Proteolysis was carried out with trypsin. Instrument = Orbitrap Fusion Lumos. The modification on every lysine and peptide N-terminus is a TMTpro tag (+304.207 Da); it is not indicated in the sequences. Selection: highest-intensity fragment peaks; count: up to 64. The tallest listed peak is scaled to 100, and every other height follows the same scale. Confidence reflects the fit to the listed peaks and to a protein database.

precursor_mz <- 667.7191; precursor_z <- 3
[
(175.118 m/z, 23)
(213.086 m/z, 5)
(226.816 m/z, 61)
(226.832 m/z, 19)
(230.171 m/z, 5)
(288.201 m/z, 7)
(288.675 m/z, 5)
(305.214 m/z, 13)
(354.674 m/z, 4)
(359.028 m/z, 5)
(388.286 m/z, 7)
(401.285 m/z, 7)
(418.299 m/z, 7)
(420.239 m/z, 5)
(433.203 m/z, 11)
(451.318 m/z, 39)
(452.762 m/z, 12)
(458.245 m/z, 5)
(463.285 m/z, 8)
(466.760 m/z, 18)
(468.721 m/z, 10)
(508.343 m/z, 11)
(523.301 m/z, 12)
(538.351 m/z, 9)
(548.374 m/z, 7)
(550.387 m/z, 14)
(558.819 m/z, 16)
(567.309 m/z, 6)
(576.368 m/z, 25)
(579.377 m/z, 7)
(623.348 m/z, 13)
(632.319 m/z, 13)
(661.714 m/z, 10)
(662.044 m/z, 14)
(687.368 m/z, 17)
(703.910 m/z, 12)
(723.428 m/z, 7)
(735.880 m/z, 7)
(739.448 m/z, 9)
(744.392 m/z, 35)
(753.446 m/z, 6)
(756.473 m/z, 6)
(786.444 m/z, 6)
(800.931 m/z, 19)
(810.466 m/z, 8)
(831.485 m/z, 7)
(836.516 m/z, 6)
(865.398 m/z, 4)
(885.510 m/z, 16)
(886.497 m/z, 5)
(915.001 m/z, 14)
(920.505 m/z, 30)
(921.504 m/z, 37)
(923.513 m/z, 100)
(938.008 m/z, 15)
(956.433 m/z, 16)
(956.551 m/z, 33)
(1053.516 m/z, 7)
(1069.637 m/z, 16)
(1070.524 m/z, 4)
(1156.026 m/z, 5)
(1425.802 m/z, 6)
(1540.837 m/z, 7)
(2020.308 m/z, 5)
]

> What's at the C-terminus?
It is arginine (R).

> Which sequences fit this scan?
RDLNELAEQNLILR (confident, 99%)

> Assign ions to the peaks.
175.118 is y1+, 288.201 is y2+, 288.675 is b2++, 305.214 is cleaved tag, 401.285 is y3+, 458.245 is b5-NH3++, 466.760 is b5++, 523.301 is b6++, 558.819 is b7++, 623.348 is b8++, 661.714 is prec-H2O+++, 662.044 is prec-NH3+++, 687.368 is b9++, 735.880 is b10-NH3++, 739.448 is y6-NH3+, 744.392 is b10++, 756.473 is y6+, 786.444 is b4-NH3+, 800.931 is b11++, 885.510 is y7+, 956.551 is y8+, 1069.637 is y9+, 1425.802 is y12+, 1540.837 is y13+